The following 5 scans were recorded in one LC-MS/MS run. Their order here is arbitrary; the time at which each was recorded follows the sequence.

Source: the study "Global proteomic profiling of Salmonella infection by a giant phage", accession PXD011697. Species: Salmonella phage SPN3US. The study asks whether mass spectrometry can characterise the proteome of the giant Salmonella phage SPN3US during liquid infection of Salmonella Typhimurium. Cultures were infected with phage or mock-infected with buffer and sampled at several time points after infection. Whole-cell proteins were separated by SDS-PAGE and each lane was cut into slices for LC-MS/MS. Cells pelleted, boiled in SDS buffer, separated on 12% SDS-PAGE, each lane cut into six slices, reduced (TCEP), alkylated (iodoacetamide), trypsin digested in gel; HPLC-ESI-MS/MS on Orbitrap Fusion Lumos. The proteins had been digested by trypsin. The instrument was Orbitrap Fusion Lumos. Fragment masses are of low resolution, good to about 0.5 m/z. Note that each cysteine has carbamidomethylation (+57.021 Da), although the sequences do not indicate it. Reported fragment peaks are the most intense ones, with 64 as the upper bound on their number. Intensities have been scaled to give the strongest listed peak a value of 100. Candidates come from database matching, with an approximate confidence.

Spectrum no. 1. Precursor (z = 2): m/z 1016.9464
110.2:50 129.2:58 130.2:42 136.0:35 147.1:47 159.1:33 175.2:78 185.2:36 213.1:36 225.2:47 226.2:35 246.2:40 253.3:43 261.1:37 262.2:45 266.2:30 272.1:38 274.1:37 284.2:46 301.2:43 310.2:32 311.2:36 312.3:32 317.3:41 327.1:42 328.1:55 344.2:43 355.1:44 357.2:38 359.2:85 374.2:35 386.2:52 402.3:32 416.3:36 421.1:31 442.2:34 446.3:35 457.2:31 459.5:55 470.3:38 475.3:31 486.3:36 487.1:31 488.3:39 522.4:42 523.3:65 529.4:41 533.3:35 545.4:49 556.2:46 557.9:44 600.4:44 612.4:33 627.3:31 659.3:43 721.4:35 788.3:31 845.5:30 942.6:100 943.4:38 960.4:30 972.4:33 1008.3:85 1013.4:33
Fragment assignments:
- 942.6: y8
- 1008.3: parent-H2O++
- 359.2: y3
- 129.2: y1-H2O
- 386.2: b5-H2O
- 110.2: H immonium
- 147.1: y1
- 262.2: y2 or a3
- 600.4: y10++
- 659.3: y5
- 522.4: y4
- 943.4: y8 isotope
- 272.1: b3-H2O
- 533.3: b6-H2O
- 136.0: Y immonium
- 1013.4: y9
- 788.3: y6
- 845.5: y7
First choice: TGMGGFPEGWAPGEHYPDK (prob. 99%)
RT: 62.2 min

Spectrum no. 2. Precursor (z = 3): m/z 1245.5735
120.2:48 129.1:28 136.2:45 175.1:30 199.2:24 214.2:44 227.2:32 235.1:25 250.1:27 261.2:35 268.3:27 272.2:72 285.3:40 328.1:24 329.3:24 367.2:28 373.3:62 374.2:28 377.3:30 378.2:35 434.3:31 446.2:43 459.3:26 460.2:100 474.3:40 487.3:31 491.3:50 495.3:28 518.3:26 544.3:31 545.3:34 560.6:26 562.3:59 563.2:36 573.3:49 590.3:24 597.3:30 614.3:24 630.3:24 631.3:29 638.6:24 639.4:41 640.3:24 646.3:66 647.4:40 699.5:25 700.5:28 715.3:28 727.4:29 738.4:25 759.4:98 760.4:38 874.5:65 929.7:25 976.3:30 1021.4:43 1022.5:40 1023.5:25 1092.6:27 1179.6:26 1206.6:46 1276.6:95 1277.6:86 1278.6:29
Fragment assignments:
- 460.2: y4
- 759.4: y6
- 1276.6: y11
- 1277.6: y11 isotope
- 272.2: y2
- 646.3: y5
- 874.5: y7
- 373.3: y3
- 491.3: b5
- 573.3: b6-NH3
- 120.2: F immonium
- 1206.6: b12-NH3
- 136.2: Y immonium
- 214.2: b3
- 1021.4: y8
- 760.4: y6 isotope
- 175.1: y1
- 1092.6: y9
- 1179.6: y10
- 328.1: b4
- 590.3: b6
First choice: GGVNYVFDNGISPYFSYSQSFEPSAFDLWSTPR (prob. 99%)
RT: 113.1 min

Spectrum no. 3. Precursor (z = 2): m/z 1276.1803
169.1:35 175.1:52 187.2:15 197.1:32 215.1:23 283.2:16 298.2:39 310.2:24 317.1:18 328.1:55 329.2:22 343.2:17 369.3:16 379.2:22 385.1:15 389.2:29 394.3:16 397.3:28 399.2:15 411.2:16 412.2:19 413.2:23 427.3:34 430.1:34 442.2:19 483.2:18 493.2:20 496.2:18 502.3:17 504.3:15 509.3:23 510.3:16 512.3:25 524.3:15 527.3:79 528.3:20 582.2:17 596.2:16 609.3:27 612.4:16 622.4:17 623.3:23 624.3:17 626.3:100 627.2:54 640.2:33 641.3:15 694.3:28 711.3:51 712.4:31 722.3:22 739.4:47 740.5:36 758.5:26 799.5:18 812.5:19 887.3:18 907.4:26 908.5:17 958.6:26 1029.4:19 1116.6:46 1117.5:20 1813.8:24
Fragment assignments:
- 626.3: b6
- 627.2: b6 isotope
- 175.1: y1
- 711.3: a7
- 739.4: b7
- 1116.6: y10
- 169.1: a2
- 197.1: b2
- 389.2: y3
- 397.3: b4
- 609.3: b6-NH3
- 758.5: y6
- 907.4: b9 or y16++
- 958.6: y8
- 310.2: b3
- 722.3: b7-NH3
- 379.2: b4-H2O
- 493.2: b5-H2O
- 1117.5: y10 isotope
- 1029.4: y9
- 502.3: y4
- 369.3: a4
- 612.4: y5-H2O
First choice: VPLSNDIPAWQTLSAAEQQLTIR (prob. 99%)
RT: 103.1 min

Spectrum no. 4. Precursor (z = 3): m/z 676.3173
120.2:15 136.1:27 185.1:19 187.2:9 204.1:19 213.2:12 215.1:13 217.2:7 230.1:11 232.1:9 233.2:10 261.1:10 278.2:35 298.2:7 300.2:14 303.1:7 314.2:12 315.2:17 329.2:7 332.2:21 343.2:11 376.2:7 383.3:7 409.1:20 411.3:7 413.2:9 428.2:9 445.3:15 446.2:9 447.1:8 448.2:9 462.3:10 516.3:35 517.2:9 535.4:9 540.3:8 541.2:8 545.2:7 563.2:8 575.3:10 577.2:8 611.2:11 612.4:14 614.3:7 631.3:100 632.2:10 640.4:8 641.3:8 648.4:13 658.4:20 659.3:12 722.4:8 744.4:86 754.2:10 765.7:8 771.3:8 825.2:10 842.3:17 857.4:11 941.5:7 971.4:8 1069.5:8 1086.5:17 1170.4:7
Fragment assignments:
- 631.3: y6
- 744.4: y7
- 516.3: y5
- 278.2: b2
- 136.1: Y immonium
- 332.2: y3
- 409.1: b3
- 204.1: y2
- 1086.5: y10
- 842.3: b7
- 445.3: y4
- 314.2: y3-H2O
- 611.2: b5
- 857.4: y8
- 754.2: b6-NH3
- 261.1: b2-NH3
- 825.2: b7-NH3
- 632.2: y6 isotope
- 517.2: y5 isotope
- 428.2: y4-NH3
- 1069.5: y10-NH3
- 971.4: y9
- 540.3: b4
- 771.3: b6
- 1170.4: b10
- 614.3: y6-NH3
First choice: YNMMACAVDNLIDALQGK (prob. 99%)
RT: 125.1 min

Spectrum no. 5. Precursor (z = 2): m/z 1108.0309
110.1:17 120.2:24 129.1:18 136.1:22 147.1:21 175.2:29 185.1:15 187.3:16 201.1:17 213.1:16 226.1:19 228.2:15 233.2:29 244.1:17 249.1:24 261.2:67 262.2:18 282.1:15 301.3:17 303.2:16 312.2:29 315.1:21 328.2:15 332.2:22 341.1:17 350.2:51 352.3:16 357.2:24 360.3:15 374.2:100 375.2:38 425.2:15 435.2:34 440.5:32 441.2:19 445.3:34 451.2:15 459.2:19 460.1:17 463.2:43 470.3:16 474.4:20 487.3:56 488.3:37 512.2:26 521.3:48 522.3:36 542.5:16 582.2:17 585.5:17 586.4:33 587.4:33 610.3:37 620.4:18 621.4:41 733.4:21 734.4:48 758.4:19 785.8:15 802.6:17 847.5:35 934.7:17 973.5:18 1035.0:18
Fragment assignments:
- 350.2: b3
- 463.2: b4
- 610.3: b5
- 445.3: b4-H2O
- 435.2: a4
- 175.2: y1
- 312.2: y2
- 512.2: y4
- 249.1: b2
- 120.2: F immonium
- 332.2: b3-H2O
- 758.4: y6
- 441.2: y3
- 973.5: y8
- 110.1: H immonium
- 582.2: a5
First choice: (pyro)-QHTLFAGEDFLNTFVAEHR (prob. 99%)
RT: 98.5 min